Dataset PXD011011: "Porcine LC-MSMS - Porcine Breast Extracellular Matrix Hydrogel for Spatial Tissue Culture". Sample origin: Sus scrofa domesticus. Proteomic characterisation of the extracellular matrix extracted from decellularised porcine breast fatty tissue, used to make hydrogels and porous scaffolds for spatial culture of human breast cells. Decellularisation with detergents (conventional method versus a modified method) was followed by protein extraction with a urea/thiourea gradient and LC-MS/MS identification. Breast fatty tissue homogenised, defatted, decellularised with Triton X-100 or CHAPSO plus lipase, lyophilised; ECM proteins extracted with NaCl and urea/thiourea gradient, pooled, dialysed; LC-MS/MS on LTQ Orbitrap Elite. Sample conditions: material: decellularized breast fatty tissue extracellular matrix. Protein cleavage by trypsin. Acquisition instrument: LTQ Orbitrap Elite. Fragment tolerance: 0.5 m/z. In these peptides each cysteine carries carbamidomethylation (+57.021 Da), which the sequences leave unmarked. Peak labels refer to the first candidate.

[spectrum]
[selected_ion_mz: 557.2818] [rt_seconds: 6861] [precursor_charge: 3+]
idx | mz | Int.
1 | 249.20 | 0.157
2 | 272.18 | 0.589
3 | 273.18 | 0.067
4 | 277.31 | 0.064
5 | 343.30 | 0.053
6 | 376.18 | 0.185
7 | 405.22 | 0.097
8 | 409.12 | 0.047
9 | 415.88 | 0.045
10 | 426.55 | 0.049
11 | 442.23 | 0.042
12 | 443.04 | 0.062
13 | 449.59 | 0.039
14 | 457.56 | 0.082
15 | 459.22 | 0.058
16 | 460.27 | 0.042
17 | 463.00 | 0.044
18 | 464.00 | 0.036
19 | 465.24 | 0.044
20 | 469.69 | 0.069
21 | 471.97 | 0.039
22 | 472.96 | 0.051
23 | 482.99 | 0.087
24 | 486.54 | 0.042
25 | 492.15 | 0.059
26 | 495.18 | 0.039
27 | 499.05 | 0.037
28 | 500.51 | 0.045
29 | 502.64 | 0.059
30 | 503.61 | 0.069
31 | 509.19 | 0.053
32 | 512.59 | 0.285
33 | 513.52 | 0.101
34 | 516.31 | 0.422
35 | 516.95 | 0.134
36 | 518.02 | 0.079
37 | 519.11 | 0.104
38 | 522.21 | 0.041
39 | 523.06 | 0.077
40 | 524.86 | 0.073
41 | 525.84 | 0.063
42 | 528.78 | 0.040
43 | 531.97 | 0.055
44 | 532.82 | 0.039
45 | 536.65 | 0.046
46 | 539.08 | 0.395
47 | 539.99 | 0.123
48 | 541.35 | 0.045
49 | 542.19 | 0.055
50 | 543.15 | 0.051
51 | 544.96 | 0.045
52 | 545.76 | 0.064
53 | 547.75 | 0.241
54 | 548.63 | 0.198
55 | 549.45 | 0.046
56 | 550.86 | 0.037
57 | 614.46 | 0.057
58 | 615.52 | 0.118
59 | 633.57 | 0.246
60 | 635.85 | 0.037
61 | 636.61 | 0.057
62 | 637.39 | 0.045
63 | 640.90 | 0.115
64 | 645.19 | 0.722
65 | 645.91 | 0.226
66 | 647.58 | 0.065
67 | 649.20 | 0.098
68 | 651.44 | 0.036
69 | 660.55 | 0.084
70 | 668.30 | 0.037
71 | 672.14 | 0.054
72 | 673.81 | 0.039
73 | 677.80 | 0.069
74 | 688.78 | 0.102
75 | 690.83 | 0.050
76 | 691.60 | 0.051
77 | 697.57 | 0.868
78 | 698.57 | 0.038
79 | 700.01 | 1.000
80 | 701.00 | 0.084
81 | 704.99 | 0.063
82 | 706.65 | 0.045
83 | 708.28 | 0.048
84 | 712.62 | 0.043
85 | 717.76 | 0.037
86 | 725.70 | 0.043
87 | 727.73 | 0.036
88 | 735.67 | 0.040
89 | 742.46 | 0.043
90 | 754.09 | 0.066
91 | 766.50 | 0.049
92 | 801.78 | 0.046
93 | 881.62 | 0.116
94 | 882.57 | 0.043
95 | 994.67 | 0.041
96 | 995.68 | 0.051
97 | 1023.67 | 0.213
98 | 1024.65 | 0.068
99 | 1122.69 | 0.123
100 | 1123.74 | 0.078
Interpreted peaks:
ion	m/z
y2	272.18
y11²⁺	697.57
b2	277.31
b3	405.22
b8	1023.67
b8²⁺	512.59
b11²⁺	700.01
b5-H2O	615.52
a2	249.20
b8 isotope	1024.65
Best match: YIQIDFSRPYDPR
ID confidence: fairly confident
Monoisotopic mass: 1668.8260 Da
Explained intensity: 32%
Bonds covered: 4 of 12
Organism: Sus scrofa
Peptide ends: one end was not made by the enzyme
Stretches of unproven order: Y1-I2, I4-R8, P9-D11, P12-R13